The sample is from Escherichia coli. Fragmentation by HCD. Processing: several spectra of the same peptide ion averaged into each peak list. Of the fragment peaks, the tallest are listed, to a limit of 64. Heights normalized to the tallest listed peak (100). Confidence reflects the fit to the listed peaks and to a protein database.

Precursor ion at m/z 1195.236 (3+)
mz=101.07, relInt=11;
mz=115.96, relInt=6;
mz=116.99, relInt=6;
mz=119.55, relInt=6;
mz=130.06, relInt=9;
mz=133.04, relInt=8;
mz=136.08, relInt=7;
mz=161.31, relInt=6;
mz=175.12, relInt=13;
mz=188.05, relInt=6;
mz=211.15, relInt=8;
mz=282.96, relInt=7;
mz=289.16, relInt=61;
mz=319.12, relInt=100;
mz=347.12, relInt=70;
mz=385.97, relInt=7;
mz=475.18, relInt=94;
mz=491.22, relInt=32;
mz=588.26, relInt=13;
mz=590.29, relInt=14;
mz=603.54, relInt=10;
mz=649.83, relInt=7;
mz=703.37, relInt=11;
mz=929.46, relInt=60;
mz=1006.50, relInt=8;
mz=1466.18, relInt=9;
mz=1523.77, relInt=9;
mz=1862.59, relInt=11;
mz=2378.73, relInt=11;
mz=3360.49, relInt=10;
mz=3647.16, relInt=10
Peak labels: 175.12 y1+, 289.16 y3+, 491.22 y5+, 590.29 y6+, 703.37 y7+, 929.46 y9+, 347.12 b2+, 475.18 b3+, 588.26 b4+, 133.04 a1+, 319.12 a2+, 211.15 PI internal, 101.07 immonium Q
Putative peptide: C(cam)WQLGDANPILFIHDVGAGGLSN(deam)AM(ox)PELVSDGGR
Confidence: possible
Other candidates: C(cam)WQLGDAN(deam)PILFIHDVGAGGLSNAM(ox)PELVSDGGR, possible
The fragments leave the site open.
Taxon: Escherichia coli